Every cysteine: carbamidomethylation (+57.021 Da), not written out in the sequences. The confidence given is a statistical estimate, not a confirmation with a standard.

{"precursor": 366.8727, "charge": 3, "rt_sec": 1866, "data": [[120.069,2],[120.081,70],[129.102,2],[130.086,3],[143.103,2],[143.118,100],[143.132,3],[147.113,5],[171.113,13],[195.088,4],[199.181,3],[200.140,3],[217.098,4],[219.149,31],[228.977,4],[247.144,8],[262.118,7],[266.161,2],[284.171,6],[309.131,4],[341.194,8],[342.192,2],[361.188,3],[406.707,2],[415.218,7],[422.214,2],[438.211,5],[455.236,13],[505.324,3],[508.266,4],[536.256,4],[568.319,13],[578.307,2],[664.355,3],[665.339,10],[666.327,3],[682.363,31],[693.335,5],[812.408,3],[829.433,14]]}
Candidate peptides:
  GIVFNINGHK (firm)
Molecular formula: C50H79N15O13 | Bonds covered: 8 of 9 | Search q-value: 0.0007
Identified fragments:
120.08 F immonium
129.10 y1-H2O+
130.09 y1-NH3+
143.12 a2+
147.11 y1+
171.11 b2+
195.09 int. GH
219.15 int. VF-CO
247.14 int. VF
262.12 int. FN
266.16 y2-H2O+
284.17 y2+
309.13 int. NGH
341.19 y3+
361.19 int. VFN
406.71 y7-NH3++
415.22 y7++
422.21 int. INGH
438.21 y4-NH3+
455.24 y4+
568.32 y5+
665.34 y6-NH3+
682.36 y6+
812.41 y7-NH3+
829.43 y7+

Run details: Sample details: organism: Metallosphaera javensis and Candidatus Micrarchaeota ARM-1; material: whole cells; treatment: co-culture with symbiont ARM-1. enzyme=trypsin. Fragmentation was carried out by HCD, with Orbitrap Exploris 480 as the instrument.